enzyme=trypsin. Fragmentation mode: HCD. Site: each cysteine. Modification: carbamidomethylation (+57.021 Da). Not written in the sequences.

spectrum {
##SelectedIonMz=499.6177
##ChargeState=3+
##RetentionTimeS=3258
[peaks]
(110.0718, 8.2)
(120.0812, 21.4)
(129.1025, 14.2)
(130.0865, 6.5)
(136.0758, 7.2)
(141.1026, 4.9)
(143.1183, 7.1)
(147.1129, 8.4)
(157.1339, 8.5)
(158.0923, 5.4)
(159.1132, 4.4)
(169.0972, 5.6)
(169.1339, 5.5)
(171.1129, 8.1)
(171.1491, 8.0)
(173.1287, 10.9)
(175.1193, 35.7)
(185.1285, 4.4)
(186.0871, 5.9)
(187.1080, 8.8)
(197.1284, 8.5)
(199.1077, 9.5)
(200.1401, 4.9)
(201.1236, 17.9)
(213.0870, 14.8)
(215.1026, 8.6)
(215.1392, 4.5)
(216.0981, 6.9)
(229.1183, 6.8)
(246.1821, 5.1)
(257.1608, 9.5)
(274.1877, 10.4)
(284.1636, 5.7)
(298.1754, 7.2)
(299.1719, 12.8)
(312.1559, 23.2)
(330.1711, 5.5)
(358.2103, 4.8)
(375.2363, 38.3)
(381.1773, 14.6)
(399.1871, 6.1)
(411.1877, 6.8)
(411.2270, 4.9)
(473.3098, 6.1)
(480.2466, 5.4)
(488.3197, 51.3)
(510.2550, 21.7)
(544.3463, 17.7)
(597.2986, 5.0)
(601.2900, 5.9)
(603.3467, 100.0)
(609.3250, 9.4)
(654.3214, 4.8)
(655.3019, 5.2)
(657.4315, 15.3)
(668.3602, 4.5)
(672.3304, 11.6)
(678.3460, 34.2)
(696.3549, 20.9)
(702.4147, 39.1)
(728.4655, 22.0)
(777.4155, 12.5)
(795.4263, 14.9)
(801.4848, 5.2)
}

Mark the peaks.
{"y1": 175.1193, "y2": 274.1877, "y3": 375.2363, "y4": 488.3197, "y5": 603.3467, "y6": 702.4147, "y7": 801.4848, "b2": 197.1284, "b3": 298.1754, "b5": 510.2550, "b6": 609.3250, "b7": 696.3549, "b8": 795.4263, "y1-17": 158.0923, "y2-17": 257.1608, "y3-17": 358.2103, "b7-18": 678.3460, "b8-18": 777.4155, "a2": 169.1339, "a7": 668.3602, "internal-VS-28": 159.1132, "internal-VS-18": 169.0972, "internal-PT-28": 171.1129, "internal-TV-28": 173.1287, "internal-VS": 187.1080, "internal-PT": 199.1077, "internal-TV": 201.1236, "internal-PD": 213.0870, "internal-DV": 215.1026, "internal-LT": 215.1392, "internal-DL": 229.1183, "internal-PDV": 312.1559, "internal-PDVS": 399.1871, "internal-PTPD": 411.1877}

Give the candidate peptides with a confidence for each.
VPTPDVSVVDLTVR, 0.99
Further peaks fit a co-eluting peptide: SQNVTAAVAIANIVK (3+), giving y1 147.1129, b2 216.0981, y2 246.1821, y4 473.3098, y5 544.3463, y6 657.4315, b7 672.3304, y7 728.4655